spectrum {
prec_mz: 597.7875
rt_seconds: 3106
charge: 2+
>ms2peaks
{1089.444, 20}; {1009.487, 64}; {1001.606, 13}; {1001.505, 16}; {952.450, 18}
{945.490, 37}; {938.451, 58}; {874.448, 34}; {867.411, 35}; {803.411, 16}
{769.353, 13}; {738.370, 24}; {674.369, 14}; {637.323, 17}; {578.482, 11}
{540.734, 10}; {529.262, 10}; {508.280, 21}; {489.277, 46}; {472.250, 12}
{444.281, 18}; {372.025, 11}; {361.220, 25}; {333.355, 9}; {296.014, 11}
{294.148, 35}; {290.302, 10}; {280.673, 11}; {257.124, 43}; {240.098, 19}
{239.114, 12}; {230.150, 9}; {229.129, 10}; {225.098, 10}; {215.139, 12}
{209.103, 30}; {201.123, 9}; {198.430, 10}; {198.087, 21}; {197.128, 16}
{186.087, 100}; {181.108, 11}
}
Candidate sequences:
- NAAAETETLM(+15.99)K (99%)
PTMs: oxidation on M10 | Formula: C48H83N13O20S | Calculated mass: 1193.5598 Da | Share of listed intensity explained: 64% | Bonds covered: 7 of 10 | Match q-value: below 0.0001 | Source protein: VpsC protein (vpsC, Q8KFK1) | Taxon: Chlorobaculum tepidum | Precursor neutral mass: 1193.560 Da | Residues whose order the peaks leave open: N1-A2, T8-L9, M10-K11
Ion assignments:
186.09: b2
197.13: TL-H2O internal
215.14: TL internal
229.13: a3
230.15: y2-CH4SO
239.11: b3-H2O
240.10: b3-NH3
257.12: b3
294.15: y2
444.28: y4-CH4SO
508.28: y4
637.32: y5
674.37: y6-CH4SO
738.37: y6
803.41: y7-CH4SO
867.41: y7
874.45: y8-CH4SO
938.45: y8
945.49: y9-CH4SO
1009.49: y9

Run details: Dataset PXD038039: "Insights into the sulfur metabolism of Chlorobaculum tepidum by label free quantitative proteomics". Source species: Chlorobaculum tepidum TLS. Experimental condition: material: whole cell lysate; time: 40 hours post incubation. Proteins were cut into peptides with trypsin. The data were collected using HCD fragmentation.